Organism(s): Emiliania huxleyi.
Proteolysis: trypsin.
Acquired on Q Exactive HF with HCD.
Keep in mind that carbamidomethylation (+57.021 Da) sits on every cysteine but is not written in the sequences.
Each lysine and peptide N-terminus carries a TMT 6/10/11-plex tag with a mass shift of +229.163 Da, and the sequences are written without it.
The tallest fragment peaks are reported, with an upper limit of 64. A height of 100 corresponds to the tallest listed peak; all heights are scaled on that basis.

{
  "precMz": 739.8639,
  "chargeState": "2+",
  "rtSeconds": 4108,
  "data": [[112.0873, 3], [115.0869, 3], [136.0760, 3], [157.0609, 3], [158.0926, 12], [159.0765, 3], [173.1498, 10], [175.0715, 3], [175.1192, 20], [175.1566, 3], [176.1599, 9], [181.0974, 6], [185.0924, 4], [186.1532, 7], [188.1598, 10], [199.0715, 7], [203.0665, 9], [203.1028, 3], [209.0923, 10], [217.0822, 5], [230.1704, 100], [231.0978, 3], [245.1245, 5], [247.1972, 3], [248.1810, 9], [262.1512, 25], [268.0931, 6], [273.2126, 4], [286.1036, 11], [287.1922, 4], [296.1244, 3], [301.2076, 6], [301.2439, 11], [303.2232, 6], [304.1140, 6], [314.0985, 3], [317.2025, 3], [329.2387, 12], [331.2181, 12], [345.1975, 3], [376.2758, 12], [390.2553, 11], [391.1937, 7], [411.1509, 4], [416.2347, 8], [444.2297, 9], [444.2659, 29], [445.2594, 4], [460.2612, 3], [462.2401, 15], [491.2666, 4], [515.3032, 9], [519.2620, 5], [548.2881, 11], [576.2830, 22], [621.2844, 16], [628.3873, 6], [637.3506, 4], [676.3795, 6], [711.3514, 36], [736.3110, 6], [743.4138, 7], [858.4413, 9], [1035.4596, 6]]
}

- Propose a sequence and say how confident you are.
    VDALDDTEESR, secure

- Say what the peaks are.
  {"R-NH3 immonium": 112.0873, "y(1)-NH3": 158.0926, "y(1)": 175.1192, "whole tag": 230.1704, "y(2)-NH3": 245.1245, "y(2)": 262.1512, "a(1)": 301.2439, "b(1)": 329.2387, "y(3)": 391.1937, "b(2)": 444.2659, "b(3)": 515.3032, "y(5)": 621.2844, "b(4)": 628.3873, "y(6)": 736.3110, "b(5)": 743.4138, "b(6)": 858.4413, "y(9)": 1035.4596}

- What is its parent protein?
  Uncharacterized protein (EMIHUDRAFT_451735, R1BYQ5), residues 3 to 13.

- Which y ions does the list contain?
  y1, y2, y3, y5, y6 and y9.

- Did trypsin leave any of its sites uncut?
  None.